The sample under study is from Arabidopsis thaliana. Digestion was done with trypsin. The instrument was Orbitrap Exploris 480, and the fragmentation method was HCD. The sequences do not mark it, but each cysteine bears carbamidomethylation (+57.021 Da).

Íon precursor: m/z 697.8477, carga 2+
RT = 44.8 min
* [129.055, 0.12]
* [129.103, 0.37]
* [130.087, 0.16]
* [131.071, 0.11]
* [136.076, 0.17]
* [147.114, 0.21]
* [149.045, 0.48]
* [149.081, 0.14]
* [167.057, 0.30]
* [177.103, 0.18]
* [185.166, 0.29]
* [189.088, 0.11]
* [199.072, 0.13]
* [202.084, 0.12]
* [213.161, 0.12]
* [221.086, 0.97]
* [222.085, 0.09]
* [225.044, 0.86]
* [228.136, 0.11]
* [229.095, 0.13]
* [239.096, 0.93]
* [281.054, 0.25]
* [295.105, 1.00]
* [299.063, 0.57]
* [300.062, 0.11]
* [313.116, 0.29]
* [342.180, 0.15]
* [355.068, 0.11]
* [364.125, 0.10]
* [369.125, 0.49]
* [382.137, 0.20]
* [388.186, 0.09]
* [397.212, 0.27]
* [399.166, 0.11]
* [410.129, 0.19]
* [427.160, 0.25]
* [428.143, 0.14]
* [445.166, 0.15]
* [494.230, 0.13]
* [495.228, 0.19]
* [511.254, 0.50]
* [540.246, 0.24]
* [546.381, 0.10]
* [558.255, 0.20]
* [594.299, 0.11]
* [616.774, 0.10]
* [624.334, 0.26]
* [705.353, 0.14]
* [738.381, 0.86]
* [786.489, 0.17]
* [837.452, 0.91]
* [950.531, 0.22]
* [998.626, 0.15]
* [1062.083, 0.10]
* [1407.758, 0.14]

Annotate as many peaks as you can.
y1 +K at 147.114 | y3 +SY at 397.212 | y4 +N at 511.254 | y5 +I at 624.334 | y6 +N at 738.381 | y7 +V at 837.452 | y8 +L at 950.531 | b4 at 445.166 | b5 +L at 558.255 | y1-H2O at 129.103 | y1-NH3 at 130.087 | y4-NH3 at 494.230 | b2-H2O at 199.072 | b3-H2O at 313.116 | b4-H2O at 427.160 | b4-NH3 at 428.143 | b5-H2O at 540.246 | a2 at 189.088 | internal-NNL at 342.180 | immonium Y at 136.076

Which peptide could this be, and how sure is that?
{"ESNNLVNINSYK": 0.99}

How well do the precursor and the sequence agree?
Taking 697.8492 as the calculated m/z, the error equals -2.1 ppm.

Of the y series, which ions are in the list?
y1, y3, y4, y5, y6, y7 and y8.

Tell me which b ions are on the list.
b4 and b5.

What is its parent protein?
Large ribosomal subunit protein eL28y (RPL28C, Q9M0E2), residues 36 to 47 (not unique: other genes encoding it, 1).